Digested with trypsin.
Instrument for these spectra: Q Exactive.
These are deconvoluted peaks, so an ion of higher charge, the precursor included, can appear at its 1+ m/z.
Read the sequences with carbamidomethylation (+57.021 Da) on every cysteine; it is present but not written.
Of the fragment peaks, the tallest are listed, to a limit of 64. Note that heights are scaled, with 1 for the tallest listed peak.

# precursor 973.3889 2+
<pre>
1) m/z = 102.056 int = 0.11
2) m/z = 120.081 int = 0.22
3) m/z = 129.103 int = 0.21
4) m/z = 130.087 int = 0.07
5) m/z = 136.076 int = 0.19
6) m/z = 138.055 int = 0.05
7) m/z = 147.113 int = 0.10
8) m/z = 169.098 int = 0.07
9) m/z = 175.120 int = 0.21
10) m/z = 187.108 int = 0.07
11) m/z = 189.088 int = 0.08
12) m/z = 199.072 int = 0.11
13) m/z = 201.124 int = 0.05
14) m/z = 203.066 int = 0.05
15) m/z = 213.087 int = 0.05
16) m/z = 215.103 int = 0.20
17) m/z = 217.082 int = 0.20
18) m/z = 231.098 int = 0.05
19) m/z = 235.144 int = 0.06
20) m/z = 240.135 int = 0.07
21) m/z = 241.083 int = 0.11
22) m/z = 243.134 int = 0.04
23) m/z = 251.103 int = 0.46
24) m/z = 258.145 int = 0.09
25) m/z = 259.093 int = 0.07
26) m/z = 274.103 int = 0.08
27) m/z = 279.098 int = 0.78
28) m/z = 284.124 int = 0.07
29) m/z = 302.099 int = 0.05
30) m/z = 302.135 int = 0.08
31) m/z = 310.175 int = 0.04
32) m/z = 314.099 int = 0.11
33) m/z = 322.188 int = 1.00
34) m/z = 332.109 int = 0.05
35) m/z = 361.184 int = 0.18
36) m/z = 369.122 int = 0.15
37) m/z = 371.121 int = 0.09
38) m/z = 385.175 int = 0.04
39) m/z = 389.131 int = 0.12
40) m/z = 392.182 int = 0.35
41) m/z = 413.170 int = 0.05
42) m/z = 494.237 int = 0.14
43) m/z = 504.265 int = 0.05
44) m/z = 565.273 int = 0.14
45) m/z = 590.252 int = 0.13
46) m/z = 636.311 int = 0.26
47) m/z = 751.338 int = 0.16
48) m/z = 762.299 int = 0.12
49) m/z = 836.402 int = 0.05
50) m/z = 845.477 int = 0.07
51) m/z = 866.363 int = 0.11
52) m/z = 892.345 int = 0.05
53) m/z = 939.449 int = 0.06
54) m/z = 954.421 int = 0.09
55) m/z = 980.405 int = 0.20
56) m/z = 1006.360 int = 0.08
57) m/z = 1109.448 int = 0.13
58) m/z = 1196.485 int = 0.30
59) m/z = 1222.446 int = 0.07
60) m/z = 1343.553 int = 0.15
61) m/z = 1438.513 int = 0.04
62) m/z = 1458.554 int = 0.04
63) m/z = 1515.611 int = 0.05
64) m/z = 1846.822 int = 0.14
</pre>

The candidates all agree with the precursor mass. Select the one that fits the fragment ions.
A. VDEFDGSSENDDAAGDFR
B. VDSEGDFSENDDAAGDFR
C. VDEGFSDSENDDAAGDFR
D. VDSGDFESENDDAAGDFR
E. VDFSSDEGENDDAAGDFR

VDSEGDFSENDDAAGDFR, choice B. Match counts for b and y ions: 11 for A, 14 for B, 11 for C, 12 for D and 10 for E.

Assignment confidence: 99%
Marked peaks: Imm-E at 102.056, Imm-F at 120.081, y1 at 175.120, a2 at 187.108, int. SE-28 at 189.088, int. SE-18 at 199.072, int. DS at 203.066, b2 at 215.103, int. SE at 217.082, int. SEG at 274.103, b3-18 at 284.124, int. EGD at 302.099, b3 at 302.135, int. DSE-18 at 314.099, y2 at 322.188, int. DSE at 332.109, int. DSEG at 389.131, b4-18 at 413.170, y4 at 494.237, y5 at 565.273, y6 at 636.311, y7 at 751.338, y8 at 866.363, y9 at 980.405, y10 at 1109.448, y11 at 1196.485, y12 at 1343.553, y14 at 1515.611